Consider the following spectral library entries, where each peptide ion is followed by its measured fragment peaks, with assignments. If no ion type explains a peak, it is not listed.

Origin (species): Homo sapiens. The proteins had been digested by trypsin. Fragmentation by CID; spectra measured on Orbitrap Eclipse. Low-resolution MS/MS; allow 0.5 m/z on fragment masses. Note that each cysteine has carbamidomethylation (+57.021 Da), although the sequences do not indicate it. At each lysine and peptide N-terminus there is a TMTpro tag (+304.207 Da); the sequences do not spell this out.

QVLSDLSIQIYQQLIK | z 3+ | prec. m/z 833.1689
#1 451.36; 41 = y1
#2 452.34; 8 = y1 isotope
#3 564.45; 35 = y2
#4 565.43; 8 = y2 isotope
#5 677.55; 9 = y3
#6 678.53; 5 = y3 isotope
#7 701.65; 15 = b10^2
#8 783.18; 9 = b11^2
#9 805.66; 8 = y4
#10 806.74; 3 = y4 isotope
#11 911.25; 22 = b13^2
#12 933.67; 5 = y5
#13 934.71; 3 = y5 isotope
#14 960.64; 5 = b6
#15 961.44; 3 = b6 isotope
#16 967.80; 100 = b14^2
#17 1024.31; 42 = b15^2
#18 1047.69; 3 = b7
#19 1096.68; 4 = y6
#20 1097.70; 3 = y6 isotope
#21 1160.73; 8 = b8
#22 1161.66; 3 = b8 isotope
#23 1191.76; 4 = y7-H2O
#24 1288.74; 3 = b9
#25 1401.85; 4 = b10
#26 1402.83; 3 = b10 isotope
Confidence: secure, 99%

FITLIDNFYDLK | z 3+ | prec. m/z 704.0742
#1 446.91; 9 = b5^2
#2 451.33; 63 = y1
#3 561.50; 9 = b7^2
#4 564.39; 16 = y2
#5 635.03; 100 = b8^2
#6 661.44; 7 = y3-H2O
#7 679.46; 21 = y3
#8 680.44; 9 = y3 isotope
#9 716.58; 12 = b9^2
#10 774.09; 39 = b10^2
#11 779.53; 9 = b4
#12 780.47; 5 = b4 isotope
#13 830.70; 54 = b11^2
#14 842.49; 24 = y4
#15 843.45; 10 = y4 isotope
#16 892.58; 13 = b5
#17 893.58; 6 = b5 isotope
#18 1007.59; 4 = b6
#19 1121.64; 4 = b7
#20 1122.60; 3 = b7 isotope
#21 1268.68; 2 = b8
Confidence: secure, 99%